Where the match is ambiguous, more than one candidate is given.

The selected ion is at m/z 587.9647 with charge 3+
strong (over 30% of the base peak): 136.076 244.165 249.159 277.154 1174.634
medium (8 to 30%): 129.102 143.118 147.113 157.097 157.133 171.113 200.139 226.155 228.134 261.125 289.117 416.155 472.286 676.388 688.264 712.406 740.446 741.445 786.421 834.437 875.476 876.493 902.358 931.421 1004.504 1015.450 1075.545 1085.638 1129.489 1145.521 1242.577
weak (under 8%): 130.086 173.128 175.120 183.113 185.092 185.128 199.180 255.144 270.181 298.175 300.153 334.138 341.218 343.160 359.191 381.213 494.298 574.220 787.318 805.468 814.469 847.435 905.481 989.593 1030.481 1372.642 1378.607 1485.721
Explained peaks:
129.102	y1-H2O
130.086	y1-NH3
136.076	immonium Y
147.113	y1
226.155	y2-H2O
244.165	y2
249.159	a2
277.154	b2
341.218	internal LLN
343.160	internal NLD
359.191	y3
416.155	internal HYD
931.421	y8
1030.481	y9
1145.521	y10
1372.642	y12
1485.721	y13
First choice: YLLNLDVNSAHYDPK, firm, 99%
Formula: C80H120N20O25; Theoretical neutral mass: 1760.8733 Da; Share of listed intensity explained: 45%; Cleavages seen: 8 of 14; Neutral mass: 1760.872 Da; Order not shown by the fragments: Y1-L2, N4-L5, N8-Y12

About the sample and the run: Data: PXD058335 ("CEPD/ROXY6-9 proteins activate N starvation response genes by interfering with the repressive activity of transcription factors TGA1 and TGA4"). Derived from Arabidopsis thaliana. Sample details: strain: Col-0; material: root; treatment: biotin 150 µM, 1 h; extract: streptavidin pull-down of biotinylated proteins. The proteins underwent trypsin digestion. The spectra were recorded on Q Exactive HF. Processing: isotope clusters collapsed and converted to charge 1; other peaks left as measured.